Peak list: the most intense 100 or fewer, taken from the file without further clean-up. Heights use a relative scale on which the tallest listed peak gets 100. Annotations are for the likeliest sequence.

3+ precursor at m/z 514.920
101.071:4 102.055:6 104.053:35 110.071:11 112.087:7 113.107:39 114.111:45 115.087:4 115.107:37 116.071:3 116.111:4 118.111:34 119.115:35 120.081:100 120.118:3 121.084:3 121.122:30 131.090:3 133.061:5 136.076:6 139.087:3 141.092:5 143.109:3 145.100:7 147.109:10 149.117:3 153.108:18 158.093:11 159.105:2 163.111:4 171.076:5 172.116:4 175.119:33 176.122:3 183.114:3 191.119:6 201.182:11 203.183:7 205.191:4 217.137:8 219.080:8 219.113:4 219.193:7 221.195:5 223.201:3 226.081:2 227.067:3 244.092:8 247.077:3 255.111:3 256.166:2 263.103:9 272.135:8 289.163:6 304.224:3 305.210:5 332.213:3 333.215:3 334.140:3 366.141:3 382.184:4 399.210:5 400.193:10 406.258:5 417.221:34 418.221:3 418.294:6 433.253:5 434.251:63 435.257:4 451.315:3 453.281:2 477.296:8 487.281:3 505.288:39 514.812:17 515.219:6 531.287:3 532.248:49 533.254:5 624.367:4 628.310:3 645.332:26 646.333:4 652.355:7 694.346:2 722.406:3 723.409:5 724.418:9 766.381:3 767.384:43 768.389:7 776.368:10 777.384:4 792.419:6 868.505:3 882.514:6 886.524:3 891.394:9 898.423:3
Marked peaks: imm. Q at 101.071, imm. E at 102.055, imm. M at 104.053, imm. R-NH3 at 112.087, reporter ion at 113.107, reporter ion at 114.111, reporter ion at 115.107, reporter ion at 116.111, reporter ion at 118.111, reporter ion at 119.115, reporter ion at 120.118, reporter ion at 121.122, y1-NH3+ at 158.093, y1+ at 175.119, y1+ 13C at 176.122, AF-CO internal at 191.119, AF internal at 219.113, DQ internal at 244.092, FN[+0.9840] internal at 263.103, y2-NH3+ at 272.135, y2+ at 289.163, cleaved tag at 305.210, AFN[+0.9840] internal at 334.140, y3-H2O+ at 399.210, y3-NH3+ at 400.193, a1+ at 406.258, y3+ at 417.221, y3+ 13C at 418.221, b1+ at 434.251, b1+ 13C at 435.257, a2+ at 477.296, b2-H2O+ at 487.281, b2+ at 505.288, y4+ at 532.248, y4+ 13C at 533.254, a3+ at 624.367, y5-NH3+ at 628.310, y5+ at 645.332, y5+ 13C at 646.333, b3+ at 652.355, b4+ at 767.384, b4+ 13C at 768.389, y6+ at 776.368, y7+ at 891.394, b5+ at 898.423
Hits:
1) [+304.2054]-EAFN[+0.9840]MIDQNR: 0.99
Formula: C58[13C]7H103N18[15N]O22S; Theoretical neutral mass: 1541.7451 Da; Bonds covered: 9 of 9; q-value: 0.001; Residues whose order the peaks leave open: none

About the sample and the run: The sample comes from Capra hircus. Recorded for this sample: strain: Anhui white goat; material: ovary; itraq mix: prepubertal and pubertal ovaries. Digestion enzyme: trypsin. Acquisition was done on Q Exactive HF.